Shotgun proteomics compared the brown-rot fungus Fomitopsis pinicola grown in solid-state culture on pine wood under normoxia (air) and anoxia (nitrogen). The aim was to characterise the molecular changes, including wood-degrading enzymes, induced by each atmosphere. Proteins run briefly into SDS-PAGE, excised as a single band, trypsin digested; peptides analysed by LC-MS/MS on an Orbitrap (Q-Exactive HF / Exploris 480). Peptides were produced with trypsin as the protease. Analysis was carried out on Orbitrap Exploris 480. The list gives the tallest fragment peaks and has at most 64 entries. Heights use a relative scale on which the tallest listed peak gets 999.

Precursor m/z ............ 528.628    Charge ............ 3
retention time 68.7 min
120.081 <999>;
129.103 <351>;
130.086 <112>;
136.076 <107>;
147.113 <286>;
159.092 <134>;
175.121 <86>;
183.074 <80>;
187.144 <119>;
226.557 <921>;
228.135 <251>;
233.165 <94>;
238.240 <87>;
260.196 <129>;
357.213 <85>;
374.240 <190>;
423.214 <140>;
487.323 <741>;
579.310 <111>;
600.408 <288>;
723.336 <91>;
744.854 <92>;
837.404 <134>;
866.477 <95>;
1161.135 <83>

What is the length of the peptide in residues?
Residues: 14.

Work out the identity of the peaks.
F immonium (120.081), y1-H2O (129.103), y1-NH3 (130.086), y1 (147.113), W immonium (159.092), int. LN (228.135), y2 (260.196), y3-NH3 (357.213), y3 (374.240), b3 (423.214), y4 (487.323), b5 (579.310), y5 (600.408), b8 (837.404)

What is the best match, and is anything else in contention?
- WVHGVGSNFILNLK	near certain

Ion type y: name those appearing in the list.
y1, y2, y3, y4 and y5.

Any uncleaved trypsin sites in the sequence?
No missed sites.

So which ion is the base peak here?
m/z 120.081 = F immonium; the immonium ion of phenylalanine.